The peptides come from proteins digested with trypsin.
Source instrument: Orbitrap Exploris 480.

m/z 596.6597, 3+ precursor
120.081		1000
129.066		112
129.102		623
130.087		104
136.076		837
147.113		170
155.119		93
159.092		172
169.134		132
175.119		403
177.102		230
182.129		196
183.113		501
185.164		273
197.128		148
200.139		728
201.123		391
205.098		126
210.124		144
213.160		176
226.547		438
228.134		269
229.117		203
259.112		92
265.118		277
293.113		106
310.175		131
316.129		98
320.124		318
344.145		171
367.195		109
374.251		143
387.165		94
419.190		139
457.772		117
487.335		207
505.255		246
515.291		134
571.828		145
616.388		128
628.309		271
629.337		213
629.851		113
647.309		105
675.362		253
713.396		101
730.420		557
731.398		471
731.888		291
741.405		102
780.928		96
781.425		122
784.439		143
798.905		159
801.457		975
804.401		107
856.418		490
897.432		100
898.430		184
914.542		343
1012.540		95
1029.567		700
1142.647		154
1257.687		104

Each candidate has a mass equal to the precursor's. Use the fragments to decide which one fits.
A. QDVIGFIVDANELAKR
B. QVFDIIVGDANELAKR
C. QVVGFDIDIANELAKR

Final answer: C, QVVGFDIDIANELAKR.

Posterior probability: 0.99
Matched peaks: 120.081: imm(F) | 175.119: y1 | 177.102: int GF-CO | 200.139: a2 | 201.123: int DI-CO | 205.098: int GF | 210.124: b2-H2O | 228.134: b2 | 229.117: int DI | 310.175: b3-NH3 | 320.124: int GFD | 344.145: int DID | 367.195: b4-NH3 | 374.251: y3 | 419.190: int VGFD | 457.772: y8++ | 487.335: y4 | 515.291: y9++ | 571.828: y10++ | 616.388: y5 | 628.309: b6-H2O | 629.337: y11++ | 713.396: y6-NH3 | 730.420: y6 | 731.398: y13++ | 741.405: b7-H2O | 780.928: y14++ | 781.425: y14++ iso1 | 784.439: y7-NH3 | 798.905: b15-NH3++ | 801.457: y7 | 856.418: b8-H2O | 914.542: y8 | 1012.540: y9-NH3 | 1029.567: y9 | 1142.647: y10 | 1257.687: y11